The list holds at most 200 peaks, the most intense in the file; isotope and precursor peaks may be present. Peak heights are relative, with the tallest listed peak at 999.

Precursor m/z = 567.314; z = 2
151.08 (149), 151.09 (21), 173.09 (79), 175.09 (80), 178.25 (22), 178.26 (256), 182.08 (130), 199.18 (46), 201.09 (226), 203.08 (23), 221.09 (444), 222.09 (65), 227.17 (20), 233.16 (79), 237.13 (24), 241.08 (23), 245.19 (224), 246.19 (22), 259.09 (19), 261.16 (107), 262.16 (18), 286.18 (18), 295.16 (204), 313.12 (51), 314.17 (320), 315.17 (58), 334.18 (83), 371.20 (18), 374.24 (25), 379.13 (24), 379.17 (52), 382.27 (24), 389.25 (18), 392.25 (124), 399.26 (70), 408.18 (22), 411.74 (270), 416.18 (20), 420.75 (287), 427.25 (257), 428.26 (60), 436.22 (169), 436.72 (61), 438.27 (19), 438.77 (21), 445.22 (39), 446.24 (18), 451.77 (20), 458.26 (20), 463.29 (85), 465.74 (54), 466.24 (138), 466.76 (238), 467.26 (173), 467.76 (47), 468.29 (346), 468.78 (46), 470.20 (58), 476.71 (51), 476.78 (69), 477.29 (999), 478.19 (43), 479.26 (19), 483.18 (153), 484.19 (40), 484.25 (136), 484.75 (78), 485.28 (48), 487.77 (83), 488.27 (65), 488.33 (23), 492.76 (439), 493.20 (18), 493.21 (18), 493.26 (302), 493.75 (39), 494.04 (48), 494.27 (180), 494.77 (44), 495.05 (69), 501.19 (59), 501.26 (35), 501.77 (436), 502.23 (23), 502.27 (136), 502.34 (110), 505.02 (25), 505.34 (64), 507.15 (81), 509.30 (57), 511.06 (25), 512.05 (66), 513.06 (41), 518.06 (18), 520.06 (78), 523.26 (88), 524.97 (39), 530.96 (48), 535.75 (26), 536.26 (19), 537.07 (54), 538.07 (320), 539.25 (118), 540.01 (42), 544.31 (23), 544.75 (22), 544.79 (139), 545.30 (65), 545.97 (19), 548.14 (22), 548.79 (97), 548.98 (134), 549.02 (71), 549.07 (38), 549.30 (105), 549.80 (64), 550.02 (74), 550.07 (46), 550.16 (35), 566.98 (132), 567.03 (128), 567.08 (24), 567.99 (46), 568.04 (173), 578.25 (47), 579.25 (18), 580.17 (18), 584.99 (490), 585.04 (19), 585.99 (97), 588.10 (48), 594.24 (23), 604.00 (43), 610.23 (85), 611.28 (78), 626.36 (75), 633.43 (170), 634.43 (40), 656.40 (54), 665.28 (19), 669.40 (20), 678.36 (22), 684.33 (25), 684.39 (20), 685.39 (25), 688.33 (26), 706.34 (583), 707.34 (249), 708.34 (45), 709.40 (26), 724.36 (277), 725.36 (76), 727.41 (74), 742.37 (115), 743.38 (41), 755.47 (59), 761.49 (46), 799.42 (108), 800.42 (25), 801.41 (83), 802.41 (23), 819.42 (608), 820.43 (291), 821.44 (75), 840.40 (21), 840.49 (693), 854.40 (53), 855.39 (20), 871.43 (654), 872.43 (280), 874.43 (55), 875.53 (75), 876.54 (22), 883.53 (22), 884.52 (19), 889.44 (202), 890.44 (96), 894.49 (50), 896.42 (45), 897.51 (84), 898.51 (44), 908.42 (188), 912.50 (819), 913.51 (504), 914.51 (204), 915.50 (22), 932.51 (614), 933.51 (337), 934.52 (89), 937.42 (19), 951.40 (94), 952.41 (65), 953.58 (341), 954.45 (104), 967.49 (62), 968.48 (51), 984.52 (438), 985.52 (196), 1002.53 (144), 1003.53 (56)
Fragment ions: 245.19: y2 | 392.25: y3 | 505.34: y4 | 633.43: y5 | 761.49: y6 | 875.53: y7 | 438.27: y7²⁺ | 259.09: b2 | 501.19: b4 | 742.37: b6 | 889.44: b7 | 445.22: b7²⁺ | 1002.53: b8 | 501.77: b8²⁺ | 227.17: y2-H2O | 374.24: y3-H2O | 241.08: b2-H2O | 483.18: b4-H2O | 611.28: b5-H2O | 724.36: b6-H2O | 871.43: b7-H2O | 436.22: b7-H2O²⁺ | 984.52: b8-H2O | 492.76: b8-H2O²⁺ | 371.20: int NQK | 389.25: int KIF | 502.34: int KIFL | 246.19: y2 13C | 436.72: b7-H2O²⁺ 13C | 438.77: y7²⁺ 13C | 493.26: b8-H2O²⁺ 13C | 502.27: b8²⁺ 13C | 634.43: y5 13C | 725.36: b6-H2O 13C | 743.38: b6 13C | 872.43: b7-H2O 13C | 876.54: y7 13C | 890.44: b7 13C | 985.52: b8-H2O 13C | 1003.53: b8 13C
Peptide matches:
  EENQKIFLL - 99%
Formula: C52H84N12O16
Calculated mass: 1132.6128 Da
Share of listed intensity explained: 24%
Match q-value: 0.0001
Taxon: Homo sapiens
Precursor neutral mass: 1132.613 Da
Residues whose order the peaks leave open: none

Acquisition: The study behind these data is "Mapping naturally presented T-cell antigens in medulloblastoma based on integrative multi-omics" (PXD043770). The sample under study is from Homo sapiens. Recorded for this sample: material: brain tumor tissue; clinical group: medulloblastoma; extract: HLA class I immunoprecipitation (W6/32). Digestion: none; peptides measured without protease treatment. Spectra were acquired by CID fragmentation; the instrument was Orbitrap Fusion Lumos.